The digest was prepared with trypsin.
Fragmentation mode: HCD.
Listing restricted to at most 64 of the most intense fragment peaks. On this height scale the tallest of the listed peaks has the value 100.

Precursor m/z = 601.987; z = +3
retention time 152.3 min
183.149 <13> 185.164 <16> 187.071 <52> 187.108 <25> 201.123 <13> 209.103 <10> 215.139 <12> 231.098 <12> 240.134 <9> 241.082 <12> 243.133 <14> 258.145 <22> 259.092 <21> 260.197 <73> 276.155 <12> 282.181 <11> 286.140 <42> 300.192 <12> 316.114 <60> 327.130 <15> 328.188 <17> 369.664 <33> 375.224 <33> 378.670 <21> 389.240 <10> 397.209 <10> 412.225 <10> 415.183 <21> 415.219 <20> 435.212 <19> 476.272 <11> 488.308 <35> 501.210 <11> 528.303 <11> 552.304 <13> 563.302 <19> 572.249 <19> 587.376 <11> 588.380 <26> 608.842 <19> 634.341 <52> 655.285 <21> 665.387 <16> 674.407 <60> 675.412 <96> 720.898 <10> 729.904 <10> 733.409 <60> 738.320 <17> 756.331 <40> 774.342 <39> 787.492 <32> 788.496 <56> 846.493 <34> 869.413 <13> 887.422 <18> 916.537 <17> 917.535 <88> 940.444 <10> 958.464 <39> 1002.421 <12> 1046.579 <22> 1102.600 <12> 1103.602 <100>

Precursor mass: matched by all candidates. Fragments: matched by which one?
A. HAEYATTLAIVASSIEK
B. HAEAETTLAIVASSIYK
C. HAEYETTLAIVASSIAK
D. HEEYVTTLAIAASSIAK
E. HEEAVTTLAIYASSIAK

A, namely HAEYATTLAIVASSIEK. The counts of b and y ions that match are 14 for A, 2 for B, 4 for C, 0 for D and 0 for E.

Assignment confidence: 0.99
Marked peaks: y9 917.535, y7 733.409, y6 634.341, b7-H2O 756.331, b9 958.464, b7 774.342, y8 846.493, y2-H2O 258.145, b7-H2O²⁺ 378.670, b6-H2O 655.285, b8-H2O²⁺ 435.212, y5 563.302, b5 572.249, b8 887.422, b8-H2O 869.413, y2 276.155, y4 476.272, b4 501.210, y3 389.240, b2 209.103